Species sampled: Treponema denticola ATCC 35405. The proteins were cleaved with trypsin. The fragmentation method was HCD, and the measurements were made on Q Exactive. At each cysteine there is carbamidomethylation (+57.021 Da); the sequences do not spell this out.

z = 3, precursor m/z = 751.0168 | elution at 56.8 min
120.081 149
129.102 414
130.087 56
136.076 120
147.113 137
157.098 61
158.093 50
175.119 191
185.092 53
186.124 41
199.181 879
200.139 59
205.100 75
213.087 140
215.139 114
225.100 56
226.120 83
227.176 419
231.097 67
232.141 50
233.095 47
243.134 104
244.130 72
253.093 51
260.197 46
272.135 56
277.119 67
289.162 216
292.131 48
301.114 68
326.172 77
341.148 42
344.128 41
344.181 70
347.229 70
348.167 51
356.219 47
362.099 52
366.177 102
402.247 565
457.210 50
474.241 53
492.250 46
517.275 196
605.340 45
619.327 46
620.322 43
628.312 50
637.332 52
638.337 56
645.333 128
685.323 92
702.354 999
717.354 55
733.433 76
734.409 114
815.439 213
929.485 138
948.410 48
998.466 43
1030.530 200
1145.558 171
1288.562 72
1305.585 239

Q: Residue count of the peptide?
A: Length: 20 residues.

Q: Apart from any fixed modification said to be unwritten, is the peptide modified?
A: Nope.

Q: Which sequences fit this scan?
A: ILETMDDKCDTNIGQDLGGR
Confidence in the match: confident
Competing matches: nothing close

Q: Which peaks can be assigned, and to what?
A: 175.119: y1, 232.141: y2, 289.162: y3, 402.247: y4, 517.275: y5, 645.333: y6, 702.354: y7, 815.439: y8, 929.485: y9, 1030.530: y10, 1145.558: y11, 1305.585: y12, 948.410: y17²⁺, 227.176: b2, 356.219: b3, 158.093: y1-NH3, 272.135: y3-NH3, 628.312: y6-NH3, 1288.562: y12-NH3, 685.323: b6-H2O, 199.181: a2, 205.100: internal TM-CO, 213.087: internal ET-H2O, 215.139: internal LE-CO, 231.097: internal ET, 233.095: internal TM, 243.134: internal LE, 244.130: internal DK, 301.114: internal GQD, 326.172: internal LET-H2O, 344.181: internal LET

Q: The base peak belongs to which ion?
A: m/z 702.354, ion y7, the last 7 residues (GQDLGGR), charge 1+.

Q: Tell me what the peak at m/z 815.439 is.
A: That's y8 at m/z 815.439, in other words the last 8 residues (IGQDLGGR), charge 1+.

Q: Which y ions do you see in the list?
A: y1, y2, y3, y4, y5, y6, y7, y8, y9, y10, y11, y12 and y17.

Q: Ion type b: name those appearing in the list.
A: b2 and b3.